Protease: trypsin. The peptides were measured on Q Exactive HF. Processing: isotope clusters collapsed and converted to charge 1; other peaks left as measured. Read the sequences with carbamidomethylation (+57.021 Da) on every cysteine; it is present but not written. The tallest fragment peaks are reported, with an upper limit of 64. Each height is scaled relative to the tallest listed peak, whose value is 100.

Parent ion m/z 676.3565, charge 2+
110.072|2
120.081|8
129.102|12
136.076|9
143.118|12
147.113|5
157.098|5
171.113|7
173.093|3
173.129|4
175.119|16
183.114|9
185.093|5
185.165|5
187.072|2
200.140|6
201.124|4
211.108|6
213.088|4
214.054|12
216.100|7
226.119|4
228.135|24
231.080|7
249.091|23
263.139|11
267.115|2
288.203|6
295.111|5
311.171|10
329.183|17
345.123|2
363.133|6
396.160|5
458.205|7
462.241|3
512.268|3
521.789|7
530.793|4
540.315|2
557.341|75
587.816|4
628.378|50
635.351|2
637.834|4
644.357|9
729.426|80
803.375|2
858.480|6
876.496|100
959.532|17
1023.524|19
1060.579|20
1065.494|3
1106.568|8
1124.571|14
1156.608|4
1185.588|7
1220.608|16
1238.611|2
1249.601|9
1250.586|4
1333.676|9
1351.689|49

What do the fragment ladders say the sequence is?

From precursor m/z 676.3565 and charge 2+, the neutral mass comes to 1350.698 Da.

y ladder (C-terminus first), start = water + proton (19.018):
y1 175.119: +156.101 = R
y2 288.203: +113.084 = L/I
y? 557.341: +269.138 = residues not identified by this step
y? 628.378: +71.037 = A
y? 729.426: +101.048 = T
y? 876.496: +147.070 = F
y? 1023.524: +147.028 = M(+15.99)
y? 1124.571: +101.047 = T
y? 1238.611: +114.040 = N
From the last y ion up to MH+: 113.09 = L/I

b ions read from the N-terminal end; the starting point is a proton (1.007):
b2 228.135: +227.128 = a gap, perhaps A + R, or L/I + N, or Q + V
b3 329.183: +101.048 = T

The steps fix LNTM(ox)FTA[269.138 Da]LR, where a mass stands for residues that they leave open. Each L may be isoleucine.

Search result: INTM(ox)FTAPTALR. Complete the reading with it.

269.138 = PTA (calculated 269.138)
Total: 1350.697 Da calculated, 1350.698 Da from the precursor.

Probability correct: 0.99
Peak assignments: 876.496 [y8] | 729.426 [y7] | 557.341 [y5] | 628.378 [y6] | 228.135 [b2] | 249.091 [int. TM(ox)] | 1060.579 [y10-CH4SO] | 1023.524 [y9] | 329.183 [b3] | 959.532 [y9-CH4SO] | 1220.608 [y11-H2O] | 175.119 [y1] | 1124.571 [y10] | 311.171 [b3-H2O] | 644.357 [parent-CH4SO 2+] | 1106.568 [y10-H2O] | 120.081 [immonium F] | 216.100 [int. NT] | 231.080 [int. TM(ox)-H2O] | 458.205 [b4-H2O] | 211.108 [b2-NH3] | 858.480 [y8-H2O] | 200.140 [a2] | 288.203 [y2] | 363.133 [int. NTM(ox)] | 396.160 [int. TM(ox)F] | 295.111 [int. M(ox)F] | 173.093 [int. TA] | 512.268 [y9 2+] | 1238.611 [y11] | 267.115 [int. M(ox)F-CO] | 540.315 [y5-NH3] | 345.123 [int. NTM(ox)-H2O]